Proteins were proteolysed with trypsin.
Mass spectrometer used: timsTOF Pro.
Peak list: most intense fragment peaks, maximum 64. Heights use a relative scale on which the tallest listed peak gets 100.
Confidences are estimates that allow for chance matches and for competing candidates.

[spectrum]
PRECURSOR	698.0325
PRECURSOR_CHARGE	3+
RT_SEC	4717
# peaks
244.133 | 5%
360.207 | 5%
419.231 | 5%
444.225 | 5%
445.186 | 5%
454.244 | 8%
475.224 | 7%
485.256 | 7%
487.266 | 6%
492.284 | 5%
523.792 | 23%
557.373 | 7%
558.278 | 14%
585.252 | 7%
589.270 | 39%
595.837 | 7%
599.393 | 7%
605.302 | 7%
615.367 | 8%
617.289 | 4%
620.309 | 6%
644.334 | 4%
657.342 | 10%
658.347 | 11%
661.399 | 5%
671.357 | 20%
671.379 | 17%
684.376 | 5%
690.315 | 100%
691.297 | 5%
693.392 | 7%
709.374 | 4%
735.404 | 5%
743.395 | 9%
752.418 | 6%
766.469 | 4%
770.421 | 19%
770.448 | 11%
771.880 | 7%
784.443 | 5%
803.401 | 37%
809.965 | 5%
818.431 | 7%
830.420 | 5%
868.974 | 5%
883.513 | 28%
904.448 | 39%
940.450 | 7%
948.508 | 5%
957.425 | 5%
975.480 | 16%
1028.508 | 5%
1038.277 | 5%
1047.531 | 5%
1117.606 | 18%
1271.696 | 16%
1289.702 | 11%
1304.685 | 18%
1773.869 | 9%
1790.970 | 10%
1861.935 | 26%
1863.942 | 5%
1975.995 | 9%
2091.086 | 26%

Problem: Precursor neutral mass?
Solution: With 1.00728 as the proton mass, (m/z − 1.00728) × 3 = 2091.076 Da.

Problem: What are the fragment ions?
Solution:
* 419.23 = LYAA internal
* 475.22 = y4
* 589.27 = y5
* 605.30 = y11(2+)
* 657.34 = b6
* 690.32 = y6
* 709.37 = y13-H2O(2+)
* 752.42 = b7-H2O
* 770.42 = b7
* 803.40 = y7
* 883.51 = b8
* 904.45 = y8
* 975.48 = y9
* 1028.51 = y10-H2O
* 1117.61 = b10
* 1271.70 = b12-H2O
* 1289.70 = b12
* 1304.69 = y12-H2O
* 1861.94 = y17-H2O
* 1976.00 = y18-NH3

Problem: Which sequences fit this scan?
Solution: VLSVEELLYAATLTNDNAR - secure

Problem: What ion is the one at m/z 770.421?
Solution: The peak at m/z 770.421 is the ion b7, which here means the first 7 residues (VLSVEEL), charge 1+.

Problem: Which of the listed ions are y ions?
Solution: y4, y5, y6, y7, y8, y9 and y11.

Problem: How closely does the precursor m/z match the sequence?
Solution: Computed m/z 698.0355, giving -4.4 ppm error.

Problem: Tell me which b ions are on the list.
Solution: b6, b7, b8, b10 and b12.